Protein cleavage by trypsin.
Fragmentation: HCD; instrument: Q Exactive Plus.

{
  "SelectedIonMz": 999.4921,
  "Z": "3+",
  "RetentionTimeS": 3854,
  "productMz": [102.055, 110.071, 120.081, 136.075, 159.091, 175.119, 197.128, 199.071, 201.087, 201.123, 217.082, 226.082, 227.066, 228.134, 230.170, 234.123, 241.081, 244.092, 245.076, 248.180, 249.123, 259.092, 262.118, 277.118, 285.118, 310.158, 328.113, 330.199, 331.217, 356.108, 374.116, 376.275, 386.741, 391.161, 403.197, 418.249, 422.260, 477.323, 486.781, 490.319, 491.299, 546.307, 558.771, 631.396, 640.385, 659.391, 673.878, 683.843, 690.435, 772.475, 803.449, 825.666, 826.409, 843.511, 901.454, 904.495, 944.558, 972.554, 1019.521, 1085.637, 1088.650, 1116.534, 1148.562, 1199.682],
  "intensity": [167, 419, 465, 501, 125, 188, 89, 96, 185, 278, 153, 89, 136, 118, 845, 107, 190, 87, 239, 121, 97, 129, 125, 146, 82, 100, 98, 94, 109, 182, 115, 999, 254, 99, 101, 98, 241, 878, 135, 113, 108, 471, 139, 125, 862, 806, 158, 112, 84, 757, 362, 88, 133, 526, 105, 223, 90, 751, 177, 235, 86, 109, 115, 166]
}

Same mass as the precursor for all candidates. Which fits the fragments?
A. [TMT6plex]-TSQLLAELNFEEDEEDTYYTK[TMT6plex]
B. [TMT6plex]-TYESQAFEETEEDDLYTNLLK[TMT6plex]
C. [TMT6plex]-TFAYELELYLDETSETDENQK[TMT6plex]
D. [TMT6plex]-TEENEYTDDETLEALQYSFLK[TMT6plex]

A. Matched b and y ions: 16 for A, 2 for B, 2 for C and 2 for D.

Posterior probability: 99%
Fragment matches: 376.275 -> y1, 477.323 -> y2, 640.385 -> y3, 803.449 -> y4, 904.495 -> y5, 1019.521 -> y6, 1148.562 -> y7, 331.217 -> b1, 418.249 -> b2, 546.307 -> b3, 659.391 -> b4, 772.475 -> b5, 843.511 -> b6, 972.554 -> b7, 1085.637 -> b8, 1199.682 -> b9, 631.396 -> a4, 944.558 -> a7, 199.071 -> internal DT-H2O, 201.087 -> internal AE, 217.082 -> internal DT, 227.066 -> internal ED-H2O, 228.134 -> internal LN, 234.123 -> internal NF-CO, 241.081 -> internal EE-H2O, 245.076 -> internal ED, 249.123 -> internal FE-CO, 259.092 -> internal EE, 262.118 -> internal NF, 277.118 -> internal FE, 356.108 -> internal EED-H2O, 374.116 -> internal EED, 391.161 -> internal NFE, 102.055 -> imm. E, 120.081 -> imm. F, 136.075 -> imm. Y, 230.170 -> cleaved tag